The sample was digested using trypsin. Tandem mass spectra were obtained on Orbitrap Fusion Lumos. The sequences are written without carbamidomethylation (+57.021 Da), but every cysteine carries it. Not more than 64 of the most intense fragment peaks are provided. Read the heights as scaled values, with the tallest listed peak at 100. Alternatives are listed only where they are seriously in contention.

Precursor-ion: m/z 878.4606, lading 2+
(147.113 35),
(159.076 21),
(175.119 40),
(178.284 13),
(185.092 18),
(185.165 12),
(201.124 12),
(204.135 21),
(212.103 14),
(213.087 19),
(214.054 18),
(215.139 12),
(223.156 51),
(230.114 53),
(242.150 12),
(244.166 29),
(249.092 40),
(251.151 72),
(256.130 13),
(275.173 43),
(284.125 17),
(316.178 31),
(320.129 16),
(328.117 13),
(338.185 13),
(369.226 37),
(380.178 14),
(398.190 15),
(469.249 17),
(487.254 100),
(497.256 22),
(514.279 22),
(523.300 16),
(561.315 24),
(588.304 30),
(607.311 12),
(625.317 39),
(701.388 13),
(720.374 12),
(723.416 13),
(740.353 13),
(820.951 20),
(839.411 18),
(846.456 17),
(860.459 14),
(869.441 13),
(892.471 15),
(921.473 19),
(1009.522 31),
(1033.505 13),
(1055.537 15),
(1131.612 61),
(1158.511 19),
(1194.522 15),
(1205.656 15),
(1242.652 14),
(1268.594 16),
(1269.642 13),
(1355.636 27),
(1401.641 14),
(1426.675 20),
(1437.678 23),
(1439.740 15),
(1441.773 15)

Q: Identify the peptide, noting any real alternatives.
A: HLM(+15.99)VQPLGYLTPDAGK, very strong, 99%

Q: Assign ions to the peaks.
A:
147.113  y1
204.135  y2
275.173  y3
487.254  y5
588.304  y6
701.388  y7
921.473  y9
1131.612  y11
251.151  b2
398.190  b3
497.256  b4
625.317  b5
892.471  b8
1055.537  b9
469.249  y5-H2O
1242.652  y12-NH3
1441.773  y14-CH4SO
380.178  b3-H2O
561.315  b5-CH4SO
607.311  b5-H2O
223.156  a2
185.092  internal-PD-CO
213.087  internal-PD
215.139  internal-LT
284.125  internal-PDA

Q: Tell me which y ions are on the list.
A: y1, y2, y3, y5, y6, y7, y9 and y11.

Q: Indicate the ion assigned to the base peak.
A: The ion observed at m/z 487.254 is y5. It represents the last 5 residues (PDAGK), charge 1+.

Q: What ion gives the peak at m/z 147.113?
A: The peak at m/z 147.113 is y1: the last residue (K), charge 1+.